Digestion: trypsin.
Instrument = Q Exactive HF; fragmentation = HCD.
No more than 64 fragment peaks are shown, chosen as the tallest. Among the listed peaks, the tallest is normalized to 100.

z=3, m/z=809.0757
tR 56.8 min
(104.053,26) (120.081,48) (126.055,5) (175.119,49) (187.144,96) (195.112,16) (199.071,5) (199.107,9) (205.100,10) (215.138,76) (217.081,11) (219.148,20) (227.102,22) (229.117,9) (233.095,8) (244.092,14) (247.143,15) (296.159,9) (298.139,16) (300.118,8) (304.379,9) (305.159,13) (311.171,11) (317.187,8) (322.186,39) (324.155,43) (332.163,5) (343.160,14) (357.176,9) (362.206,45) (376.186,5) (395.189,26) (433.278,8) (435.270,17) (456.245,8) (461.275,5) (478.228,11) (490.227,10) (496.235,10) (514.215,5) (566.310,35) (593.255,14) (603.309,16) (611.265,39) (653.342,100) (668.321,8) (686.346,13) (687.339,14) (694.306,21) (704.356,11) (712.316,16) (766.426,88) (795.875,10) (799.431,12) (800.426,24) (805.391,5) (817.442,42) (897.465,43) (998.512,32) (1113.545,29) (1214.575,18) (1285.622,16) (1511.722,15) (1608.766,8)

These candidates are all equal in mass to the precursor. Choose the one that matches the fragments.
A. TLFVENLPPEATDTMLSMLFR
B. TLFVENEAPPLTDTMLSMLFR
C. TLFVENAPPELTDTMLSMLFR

A, that is, TLFVENLPPEATDTMLSMLFR. The matched b and y ions number 17 for A, 14 for B and 14 for C.

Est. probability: 99%
Peak identities:
imm M 104.053
imm F 120.081
y1 175.119
a2 187.144
PP internal 195.112
TD-H2O internal 199.071
PE-CO internal 199.107
TM-CO internal 205.100
b2 215.138
TD internal 217.081
FV-CO internal 219.148
PE internal 227.102
VE internal 229.117
TM internal 233.095
EN internal 244.092
FV internal 247.143
PEA internal 298.139
y2-NH3 305.159
y2 322.186
PPE internal 324.155
MLS internal 332.163
VEN internal 343.160
ENL internal 357.176
b3 362.206
FVE internal 376.186
PPEA internal 395.189
a4 433.278
y3 435.270
VENL internal 456.245
b4 461.275
FVEN internal 490.227
PPEAT internal 496.235
PEATD internal 514.215
y4 566.310
PPEATD internal 611.265
y5 653.342
b6-H2O 686.346
b6-NH3 687.339
b6 704.356
y6 766.426
b7-H2O 799.431
b7 817.442
y7 897.465
y8 998.512
y9 1113.545
y11 1285.622
y13 1511.722
y14 1608.766